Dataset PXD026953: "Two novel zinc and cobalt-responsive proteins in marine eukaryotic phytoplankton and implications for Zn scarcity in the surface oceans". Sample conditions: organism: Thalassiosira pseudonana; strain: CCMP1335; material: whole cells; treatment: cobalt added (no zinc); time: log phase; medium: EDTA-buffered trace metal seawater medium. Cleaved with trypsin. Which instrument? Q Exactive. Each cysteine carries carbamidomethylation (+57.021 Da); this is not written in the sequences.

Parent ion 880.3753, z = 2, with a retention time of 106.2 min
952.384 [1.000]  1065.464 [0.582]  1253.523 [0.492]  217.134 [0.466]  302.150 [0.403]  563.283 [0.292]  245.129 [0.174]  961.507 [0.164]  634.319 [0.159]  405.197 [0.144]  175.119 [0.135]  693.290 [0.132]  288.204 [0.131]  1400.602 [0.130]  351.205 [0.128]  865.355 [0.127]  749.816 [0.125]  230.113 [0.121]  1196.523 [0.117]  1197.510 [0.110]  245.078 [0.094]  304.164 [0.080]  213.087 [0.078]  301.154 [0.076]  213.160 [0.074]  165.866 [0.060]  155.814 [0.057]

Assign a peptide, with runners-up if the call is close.
FDPFGMLSGDCTQER
Confidence: high
Alternatives: nothing close

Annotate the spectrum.
mz,ion
952.384,y8
1065.464,y9
1253.523,y11
217.134,internal PF-CO
302.150,internal PFG
245.129,internal PF
175.119,y1
693.290,y5
1400.602,y12
865.355,y7
230.113,internal TQ
1196.523,y10
304.164,y2
213.087,internal DP

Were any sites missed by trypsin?
Missed sites: 0.

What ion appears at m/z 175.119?
Peak m/z 175.119 -> y1: the last residue (R), charge 1+.

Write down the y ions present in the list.
y1, y2, y5, y7, y8, y9, y10, y11 and y12.